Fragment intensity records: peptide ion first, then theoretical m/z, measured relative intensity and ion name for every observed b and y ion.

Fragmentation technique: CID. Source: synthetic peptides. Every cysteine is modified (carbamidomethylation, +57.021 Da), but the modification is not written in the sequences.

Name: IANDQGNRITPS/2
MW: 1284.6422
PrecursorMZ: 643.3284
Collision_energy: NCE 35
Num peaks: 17
203.10 26 y2
304.15 9 y3
414.20 3 b4
491.76 2 b9^2
542.26 28 b5
551.27 6 y10^2
573.34 3 y5
586.79 3 y11^2
590.81 13 b11^2
599.28 4 b6
744.40 5 y7
869.42 5 b8
872.46 5 y8
982.51 21 b9
987.49 2 y9
1083.55 100 b10
1101.53 1 y10

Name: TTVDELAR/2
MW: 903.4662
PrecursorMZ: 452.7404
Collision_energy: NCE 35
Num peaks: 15
175.12 20 y1
203.10 34 b2
246.16 7 y2
302.17 2 b3
351.69 8 y6^2
359.24 8 y3
402.22 5 y7^2
417.20 8 b4
488.28 10 y4
546.24 4 b5
603.31 46 y5
659.32 2 b6
702.38 100 y6
730.36 4 b7
803.43 2 y7

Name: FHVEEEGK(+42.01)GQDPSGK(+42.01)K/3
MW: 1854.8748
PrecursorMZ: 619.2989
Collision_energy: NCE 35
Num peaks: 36
279.67 12 y5^2
285.13 5 b2
317.22 3 y2
337.18 4 y6^2
374.24 8 y3
384.20 4 b3
401.21 8 y7^2
429.72 23 y8^2
461.27 8 y4
499.73 58 b8^2
513.25 7 b4
514.77 13 y9^2
528.24 22 b9^2
543.28 17 y10^2
558.32 93 y5
592.27 56 b10^2
607.80 29 y11^2
642.29 14 b5
649.79 80 b11^2
672.33 3 y12^2
673.35 58 y6
698.31 4 b12^2
736.85 4 y13^2
741.83 8 b13^2
770.34 4 b14^2
771.33 20 b6
786.38 8 y14^2
801.41 16 y7
828.35 8 b7
854.91 2 y15^2
855.39 100 b15^2
858.43 68 y8
998.46 32 b8
1055.48 8 b9
1183.54 3 b10
1298.56 8 b11

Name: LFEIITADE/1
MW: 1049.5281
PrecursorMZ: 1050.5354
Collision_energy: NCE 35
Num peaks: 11
390.20 18 b3
435.17 2 y4
503.29 35 b4
548.26 16 y5
616.37 56 b5
661.34 10 y6
717.42 31 b6
788.46 100 b7
790.38 18 y7
903.48 73 b8
937.45 1 y8

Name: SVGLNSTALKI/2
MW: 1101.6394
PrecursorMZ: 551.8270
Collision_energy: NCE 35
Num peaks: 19
187.11 13 b2
244.13 7 b3
260.20 33 y2
357.21 7 b4
373.28 7 y3
444.32 5 y4
458.78 10 y9^2
471.26 5 b5
486.28 28 b10^2
508.31 3 y10^2
558.29 1 b6
632.40 12 y6
659.34 2 b7
730.37 4 b8
746.44 35 y7
843.46 39 b9
859.52 5 y8
916.55 100 y9
971.55 14 b10

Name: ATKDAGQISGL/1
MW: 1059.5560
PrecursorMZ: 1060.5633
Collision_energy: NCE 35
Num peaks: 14
389.24 2 y4
416.21 4 b4
487.25 9 b5
517.30 2 y5
544.27 7 b6
574.32 7 y6
645.36 3 y7
672.33 38 b7
760.38 6 y8
785.42 100 b8
872.45 64 b9
888.48 44 y9
929.47 53 b10
989.53 6 y10

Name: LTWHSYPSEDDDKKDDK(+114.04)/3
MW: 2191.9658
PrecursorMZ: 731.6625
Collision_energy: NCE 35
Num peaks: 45
261.16 28 y1
269.64 2 b4^2
374.20 26 y5^2
376.18 17 y2
394.69 4 b6^2
401.22 2 b3
431.72 30 y6^2
443.22 4 b7^2
486.73 6 b8^2
489.23 33 y7^2
491.21 6 y3
538.28 24 b4
546.74 33 y8^2
551.25 2 b9^2
608.77 6 b10^2
611.27 11 y9^2
619.30 17 y4
625.31 15 b5
654.78 48 y10^2
666.28 11 b11^2
703.31 100 y11^2
723.79 15 b12^2
747.40 20 y5
784.84 28 y12^2
787.84 4 b13^2
788.37 19 b6
828.36 96 y13^2
851.89 9 b14^2
862.43 11 y6
885.43 7 b7
896.88 83 y14^2
909.40 28 b15^2
966.92 28 b16^2
972.46 6 b8
977.45 11 y7
989.92 54 y15^2
1040.45 19 y16^2
1092.48 7 y8
1101.50 9 b9
1216.53 7 b10
1221.52 2 y9
1308.56 2 y10
1331.55 7 b11
1405.61 6 y11
1446.58 7 b12

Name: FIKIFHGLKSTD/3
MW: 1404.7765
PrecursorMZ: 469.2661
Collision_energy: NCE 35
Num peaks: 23
235.09 3 y2
261.16 12 b2
322.12 3 y3
379.20 9 y7^2
389.25 2 b3
393.74 16 b6^2
422.25 4 b7^2
450.22 13 y4
452.73 10 y8^2
502.34 3 b4
509.27 11 y9^2
542.84 12 b9^2
563.30 7 y5
573.32 100 y10^2
586.35 16 b10^2
620.33 34 y6
629.86 30 y11^2
636.88 9 b11^2
649.41 3 b5
757.38 4 y7
904.45 4 y8
956.57 1 b8
1017.54 2 y9

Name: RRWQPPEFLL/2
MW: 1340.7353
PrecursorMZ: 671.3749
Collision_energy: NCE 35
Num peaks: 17
245.19 2 y2
313.21 5 b2
362.70 1 b5^2
411.23 6 b6^2
475.75 100 b7^2
499.29 4 b3
521.30 1 y4
549.29 24 b8^2
593.32 4 y9^2
605.83 25 b9^2
618.35 5 y5
627.35 21 b4
715.40 62 y6
843.46 1 y7
1029.54 1 y8
1097.56 1 b8
1185.64 2 y9

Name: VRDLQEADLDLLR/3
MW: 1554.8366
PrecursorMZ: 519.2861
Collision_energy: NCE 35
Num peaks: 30
175.12 17 y1
201.15 8 y3^2
242.65 1 b4^2
256.18 3 b2
258.66 1 y4^2
288.20 28 y2
306.68 19 b5^2
315.20 15 y5^2
371.20 34 b3
372.72 11 y6^2
401.29 81 y3
406.72 78 b7^2
408.23 18 y7^2
464.23 68 b8^2
472.76 10 y8^2
484.29 10 b4
516.31 3 y4
536.79 1 y9^2
578.29 25 b10^2
593.33 2 y10^2
612.35 24 b5
629.40 50 y5
634.83 34 b11^2
691.37 27 b12^2
741.39 24 b6
744.43 100 y6
812.43 11 b7
815.46 18 y7
927.45 23 b8
944.50 10 y8

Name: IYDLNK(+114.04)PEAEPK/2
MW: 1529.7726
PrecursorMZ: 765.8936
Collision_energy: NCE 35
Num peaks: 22
244.17 11 y2
277.15 3 b2
373.21 3 y3
392.18 22 b3
444.25 8 y4
456.74 2 y7^2
505.27 4 b4
513.76 6 y8^2
570.31 12 y9^2
573.29 2 y5
619.31 15 b5
627.82 31 y10^2
670.34 100 y6
709.35 22 y11^2
861.45 41 b6
912.48 26 y7
1026.52 32 y8
1087.54 5 b8
1139.61 10 y9
1158.58 8 b9
1254.63 13 y10
1287.62 22 b10

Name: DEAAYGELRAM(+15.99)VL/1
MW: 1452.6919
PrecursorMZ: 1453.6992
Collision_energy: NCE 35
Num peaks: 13
605.34 1 y5
718.43 15 y6
736.28 2 b7
849.36 1 b8
904.49 1 y8
1005.46 12 b9
1067.56 2 y9
1076.50 4 b10
1138.59 2 y10
1209.63 38 y11
1223.54 4 b11
1322.60 10 b12
1338.67 100 y12

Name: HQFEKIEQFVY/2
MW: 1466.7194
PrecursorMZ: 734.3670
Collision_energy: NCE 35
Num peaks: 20
266.12 8 b2
281.15 2 y2
413.19 4 b3
428.22 3 y3
456.73 4 b7^2
520.76 6 b8^2
542.24 14 b4
556.28 4 y4
594.30 23 b9^2
643.83 100 b10^2
665.84 1 y10^2
670.33 10 b5
783.41 7 b6
912.46 10 b7
926.50 3 y7
1040.52 10 b8
1055.54 4 y8
1187.58 4 b9
1202.61 19 y9
1330.67 4 y10

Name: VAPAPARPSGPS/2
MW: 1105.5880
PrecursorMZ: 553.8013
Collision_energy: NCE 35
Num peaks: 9
268.17 1 b3
339.20 3 b4
384.70 4 y8^2
468.75 100 y10^2
501.28 3 b11^2
504.27 2 y11^2
768.40 15 y8
839.44 1 y9
936.49 2 y10